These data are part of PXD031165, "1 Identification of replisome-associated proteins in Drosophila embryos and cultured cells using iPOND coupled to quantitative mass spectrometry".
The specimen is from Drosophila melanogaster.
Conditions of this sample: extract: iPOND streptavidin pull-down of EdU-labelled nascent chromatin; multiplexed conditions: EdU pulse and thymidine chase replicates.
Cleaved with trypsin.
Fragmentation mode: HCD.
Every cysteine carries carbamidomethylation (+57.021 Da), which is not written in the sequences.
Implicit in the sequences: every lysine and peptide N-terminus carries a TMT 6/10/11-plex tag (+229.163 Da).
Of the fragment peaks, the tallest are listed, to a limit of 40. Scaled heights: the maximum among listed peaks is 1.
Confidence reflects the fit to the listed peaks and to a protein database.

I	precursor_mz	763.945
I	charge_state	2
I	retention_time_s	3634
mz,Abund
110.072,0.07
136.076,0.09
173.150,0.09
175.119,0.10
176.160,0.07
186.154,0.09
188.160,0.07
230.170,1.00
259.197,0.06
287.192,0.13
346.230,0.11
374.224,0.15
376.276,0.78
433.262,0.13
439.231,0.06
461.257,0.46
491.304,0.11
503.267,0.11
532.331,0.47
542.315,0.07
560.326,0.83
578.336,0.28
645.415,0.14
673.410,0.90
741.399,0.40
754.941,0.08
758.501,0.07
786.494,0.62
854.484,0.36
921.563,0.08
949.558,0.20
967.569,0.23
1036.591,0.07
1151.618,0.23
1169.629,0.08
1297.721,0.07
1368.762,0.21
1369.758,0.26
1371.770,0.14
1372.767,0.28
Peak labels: [(376.276, "y(1)"), (491.304, "y(2)"), (578.336, "y(3)"), (741.399, "y(4)"), (854.484, "y(5)"), (967.569, "y(6)"), (287.192, "b(1)"), (374.224, "b(2)"), (461.257, "b(3)"), (560.326, "b(4)"), (673.410, "b(5)"), (786.494, "b(6)"), (949.558, "b(7)"), (1036.591, "b(8)"), (1151.618, "b(9)"), (542.315, "b(4)-H2O"), (259.197, "a(1)"), (346.230, "a(2)"), (433.262, "a(3)"), (532.331, "a(4)"), (645.415, "a(5)"), (758.501, "a(6)"), (921.563, "a(7)"), (754.941, "prec-H2O^2+"), (136.076, "imm(Y)"), (230.170, "intact tag")]
Proposed peptides:
* GSSVILYSDK: 0.99
Chemical formula: C63[13C]8H117N13[15N]2O21; Protein's organism: Drosophila melanogaster; Neutral mass: 1525.875 Da; Order not fixed by the main ion series: none